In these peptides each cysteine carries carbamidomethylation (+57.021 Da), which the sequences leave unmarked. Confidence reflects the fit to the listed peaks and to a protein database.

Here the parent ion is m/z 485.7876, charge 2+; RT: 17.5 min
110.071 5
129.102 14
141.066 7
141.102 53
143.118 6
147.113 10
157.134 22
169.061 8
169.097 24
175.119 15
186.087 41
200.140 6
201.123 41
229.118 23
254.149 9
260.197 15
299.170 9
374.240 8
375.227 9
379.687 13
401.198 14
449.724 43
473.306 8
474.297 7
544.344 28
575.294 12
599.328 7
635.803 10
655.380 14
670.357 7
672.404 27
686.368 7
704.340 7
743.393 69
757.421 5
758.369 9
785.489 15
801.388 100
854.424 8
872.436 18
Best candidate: ANIQAVNLK, firm
Modified residues: none
Precursor mass error: -0.1 ppm
Explained intensity: 26%
Source protein: Charged multivesicular body protein 2A (chmp2a, A0A2U9CNA9)
Protein's organism: Scophthalmus maximus
Observed mass: 969.561 Da
Residues the ladder does not order: A1-N2
Explained peaks:
186.087 → b_2
544.344 → y_5
672.404 → y_6
260.197 → y_2
785.489 → y_7
129.102 → y_1-H2O
655.380 → y_6-NH3
147.113 → y_1
299.170 → b_3
169.061 → b_2-NH3
473.306 → y_4
374.240 → y_3
Probable co-eluting peptide: VEGPDVDIK, 2+, precursor 486.26. Ions: b_2 229.118, y_3 375.227, y_6 686.368, y_7 743.393, y_8 872.436

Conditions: Sample species: Scophthalmus maximus. Conditions of this sample: material: liver lipid droplets; time: 48 hours post-injection; treatment: PBS injection (control). Digestion was done with trypsin. The measurements used Q Exactive HF as the mass spectrometer and HCD for fragmentation.